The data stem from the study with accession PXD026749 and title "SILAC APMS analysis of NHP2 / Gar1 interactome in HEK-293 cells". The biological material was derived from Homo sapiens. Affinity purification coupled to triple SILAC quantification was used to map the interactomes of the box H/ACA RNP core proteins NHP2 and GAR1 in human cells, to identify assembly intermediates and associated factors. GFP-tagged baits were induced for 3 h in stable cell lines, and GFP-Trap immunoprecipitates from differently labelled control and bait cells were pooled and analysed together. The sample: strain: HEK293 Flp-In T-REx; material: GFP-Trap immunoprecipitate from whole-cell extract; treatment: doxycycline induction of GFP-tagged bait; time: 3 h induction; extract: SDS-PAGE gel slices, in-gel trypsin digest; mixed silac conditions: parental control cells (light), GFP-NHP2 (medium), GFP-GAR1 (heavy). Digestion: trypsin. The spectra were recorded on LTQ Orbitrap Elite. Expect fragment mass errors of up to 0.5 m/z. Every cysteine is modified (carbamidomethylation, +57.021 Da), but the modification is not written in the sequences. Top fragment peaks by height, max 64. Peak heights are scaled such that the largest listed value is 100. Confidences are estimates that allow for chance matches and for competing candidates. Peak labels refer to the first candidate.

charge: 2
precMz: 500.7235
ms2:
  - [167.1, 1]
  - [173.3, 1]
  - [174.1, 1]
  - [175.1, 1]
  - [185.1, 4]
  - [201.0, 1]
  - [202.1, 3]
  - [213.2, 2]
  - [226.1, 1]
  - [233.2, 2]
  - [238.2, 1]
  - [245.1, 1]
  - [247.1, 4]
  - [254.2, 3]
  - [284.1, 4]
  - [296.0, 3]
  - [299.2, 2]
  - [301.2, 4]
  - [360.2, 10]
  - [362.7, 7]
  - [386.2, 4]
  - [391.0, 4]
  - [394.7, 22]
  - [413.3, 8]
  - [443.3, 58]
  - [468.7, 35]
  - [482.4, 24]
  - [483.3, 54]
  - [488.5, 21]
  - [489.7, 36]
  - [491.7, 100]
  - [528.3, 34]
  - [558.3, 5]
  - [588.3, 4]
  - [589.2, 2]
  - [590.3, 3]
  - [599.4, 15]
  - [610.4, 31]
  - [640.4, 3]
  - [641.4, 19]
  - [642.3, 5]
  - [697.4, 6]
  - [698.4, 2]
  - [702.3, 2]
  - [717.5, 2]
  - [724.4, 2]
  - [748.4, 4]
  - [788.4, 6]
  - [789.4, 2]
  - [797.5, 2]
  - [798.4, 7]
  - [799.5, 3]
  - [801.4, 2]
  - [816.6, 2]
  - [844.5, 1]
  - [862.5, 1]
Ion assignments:
213.2 b2
299.2 y2
360.2 b3
394.7 y6^2
413.3 y3
443.3 y7^2
491.7 precursor-H2O^2
528.3 y4
588.3 b5
641.4 y5
642.3 y5 13C
702.3 b6
788.4 y6
789.4 y6 13C
798.4 b7-H2O
799.5 b7-H2O 13C
Top candidate: DPM(ox)IDNNR(+10)
Est. probability: 99%
Modifications: oxidation on M3 and a heavy SILAC label on R8; Elemental formula: C32[13C]6H63N9[15N]4O16S; Monoisotopic mass: 999.4319 Da; Precursor mass error: +0.5 ppm; Explained intensity: 48%; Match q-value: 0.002; Protein: Protein arginine N-methyltransferase 5 (PRMT5, O14744); Organism: Homo sapiens